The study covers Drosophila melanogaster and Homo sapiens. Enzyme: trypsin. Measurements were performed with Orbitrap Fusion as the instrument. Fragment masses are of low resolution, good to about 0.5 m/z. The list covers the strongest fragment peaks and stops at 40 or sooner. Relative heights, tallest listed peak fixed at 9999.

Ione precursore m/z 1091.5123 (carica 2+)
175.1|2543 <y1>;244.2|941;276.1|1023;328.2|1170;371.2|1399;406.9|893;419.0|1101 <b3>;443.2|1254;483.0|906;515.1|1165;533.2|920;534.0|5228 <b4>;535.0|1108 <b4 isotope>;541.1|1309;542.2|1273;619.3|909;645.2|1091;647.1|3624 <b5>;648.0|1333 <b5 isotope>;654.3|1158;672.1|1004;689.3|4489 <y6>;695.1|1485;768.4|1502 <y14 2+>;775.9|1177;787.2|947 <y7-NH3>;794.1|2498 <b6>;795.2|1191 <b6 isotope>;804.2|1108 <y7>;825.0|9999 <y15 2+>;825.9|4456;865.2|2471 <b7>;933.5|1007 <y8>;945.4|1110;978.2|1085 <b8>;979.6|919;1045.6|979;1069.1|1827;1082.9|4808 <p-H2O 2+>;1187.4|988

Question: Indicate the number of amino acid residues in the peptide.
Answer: 19 residues long.

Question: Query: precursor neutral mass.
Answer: It comes to 2181.010 Da, via (m/z − 1.00728) × 2.

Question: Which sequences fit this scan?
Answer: [-17.0265]-QFC[+57.0215]DLFALAAEEDTTVGRR (0.99)

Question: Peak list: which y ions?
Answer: y1, y6, y7, y8, y14 and y15.

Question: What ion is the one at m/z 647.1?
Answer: mz=647.1; ion=b5; description=the first 5 residues (QFCDL), charge 1+